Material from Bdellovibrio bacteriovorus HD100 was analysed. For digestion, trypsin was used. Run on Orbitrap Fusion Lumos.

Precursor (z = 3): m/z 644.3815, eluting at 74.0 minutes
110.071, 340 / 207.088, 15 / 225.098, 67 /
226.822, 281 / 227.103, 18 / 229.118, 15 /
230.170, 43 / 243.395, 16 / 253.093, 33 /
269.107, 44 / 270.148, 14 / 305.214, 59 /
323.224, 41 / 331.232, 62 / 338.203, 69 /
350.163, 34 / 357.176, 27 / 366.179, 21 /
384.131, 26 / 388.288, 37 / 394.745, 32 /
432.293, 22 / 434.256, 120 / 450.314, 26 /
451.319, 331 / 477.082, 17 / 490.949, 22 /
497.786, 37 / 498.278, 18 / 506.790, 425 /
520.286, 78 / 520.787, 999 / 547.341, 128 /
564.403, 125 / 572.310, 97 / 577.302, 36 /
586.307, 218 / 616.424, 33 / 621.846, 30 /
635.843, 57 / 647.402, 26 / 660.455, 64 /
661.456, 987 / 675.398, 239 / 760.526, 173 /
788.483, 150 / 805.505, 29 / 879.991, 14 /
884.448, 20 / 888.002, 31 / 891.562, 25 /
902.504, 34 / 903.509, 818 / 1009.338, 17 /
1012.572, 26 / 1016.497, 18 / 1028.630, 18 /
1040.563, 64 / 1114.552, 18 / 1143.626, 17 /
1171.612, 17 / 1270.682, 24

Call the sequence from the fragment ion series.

Since the precursor at m/z 644.3815 has charge 3+, its neutral mass is 1930.123 Da.

y series read C-terminus first; origin at water plus a proton (19.018):
y1 451.319: +432.301 = K(+304.21)
y2 564.403: +113.084 = L/I
y3 661.456: +97.053 = P
y4 760.526: +99.070 = V
y5 891.562: +131.036 = M
y6 1028.630: +137.068 = H
Beyond the last y ion, up to the whole peptide (MH+): 902.50 = a gap (residues unknown)

b ions read from the N-terminal end; the starting point is a proton (1.007):
b1 434.256: +433.249 = E with the terminal +304.21
b2 547.341: +113.085 = L/I
b3 675.398: +128.057 = Q
b4 788.483: +113.085 = L/I
b5 903.509: +115.026 = D
b6 1040.563: +137.054 = H
b7 1171.612: +131.049 = M
b8 1270.682: +99.070 = V
Between the last b ion and the whole peptide (MH+ - H2O): 642.44 = a gap (residues unknown)

matched_peptide = [+304.2071]-EIQIDHMVPLK[+304.2071]; calculated_mass = 1930.121 Da. These steps cannot tell L from I.

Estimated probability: 0.99
Matched peaks: imm(H) 110.071, int. DH-CO 225.098, int. ID 229.118, int. DH 253.093, int. HM 269.107, cleaved tag 305.214, y3^2 331.232, int. QID 357.176, int. IDH 366.179, int. DHM 384.131, b1 434.256, y1 451.319, b6^2 520.787, b2 547.341, y2 564.403, b7-H2O^2 577.302, b7^2 586.307, b8^2 635.843, a3 647.402, y3 661.456, b3 675.398, y4 760.526, b4 788.483, y5 891.562, b5 903.509, a6 1012.572, y6 1028.630, b6 1040.563, b7 1171.612, b8 1270.682